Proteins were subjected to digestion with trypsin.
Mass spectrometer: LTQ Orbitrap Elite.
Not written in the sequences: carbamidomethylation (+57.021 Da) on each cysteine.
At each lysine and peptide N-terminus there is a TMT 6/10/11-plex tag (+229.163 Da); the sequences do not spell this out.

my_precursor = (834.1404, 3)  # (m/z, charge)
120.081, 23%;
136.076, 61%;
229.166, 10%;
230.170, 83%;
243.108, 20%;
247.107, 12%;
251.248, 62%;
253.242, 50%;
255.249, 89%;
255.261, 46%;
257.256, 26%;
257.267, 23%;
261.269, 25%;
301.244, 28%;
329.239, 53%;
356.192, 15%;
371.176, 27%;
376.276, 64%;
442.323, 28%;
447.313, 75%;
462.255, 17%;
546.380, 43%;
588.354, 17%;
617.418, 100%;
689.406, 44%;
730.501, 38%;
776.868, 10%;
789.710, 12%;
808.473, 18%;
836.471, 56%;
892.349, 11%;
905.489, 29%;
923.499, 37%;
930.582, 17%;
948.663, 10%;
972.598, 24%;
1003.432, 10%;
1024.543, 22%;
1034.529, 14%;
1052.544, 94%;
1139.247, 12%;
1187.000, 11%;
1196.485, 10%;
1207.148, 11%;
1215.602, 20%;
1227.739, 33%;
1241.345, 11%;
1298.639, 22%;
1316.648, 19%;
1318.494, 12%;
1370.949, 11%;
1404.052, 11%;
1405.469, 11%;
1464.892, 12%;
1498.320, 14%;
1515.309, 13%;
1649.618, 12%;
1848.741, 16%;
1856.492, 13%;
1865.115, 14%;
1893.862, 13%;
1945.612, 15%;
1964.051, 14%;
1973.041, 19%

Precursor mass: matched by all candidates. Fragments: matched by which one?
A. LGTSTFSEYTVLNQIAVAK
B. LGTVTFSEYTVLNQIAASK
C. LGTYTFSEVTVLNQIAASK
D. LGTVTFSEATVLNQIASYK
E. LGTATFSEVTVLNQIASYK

It's A: LGTSTFSEYTVLNQIAVAK. Matches among the b and y ions: 13 for A, 1 for B, 1 for C, 1 for D and 2 for E.

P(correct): 0.99
Assigned peaks: 376.276 -> y1, 447.313 -> y2, 546.380 -> y3, 617.418 -> y4, 730.501 -> y5, 972.598 -> y7, 588.354 -> b4, 689.406 -> b5, 836.471 -> b6, 923.499 -> b7, 1052.544 -> b8, 1215.602 -> b9, 1316.648 -> b10, 905.489 -> b7-H2O, 1034.529 -> b8-H2O, 1298.639 -> b10-H2O, 808.473 -> a6, 1024.543 -> a8, 243.108 -> int(NQ), 356.192 -> int(LNQ), 120.081 -> imm(F), 136.076 -> imm(Y), 230.170 -> tag ion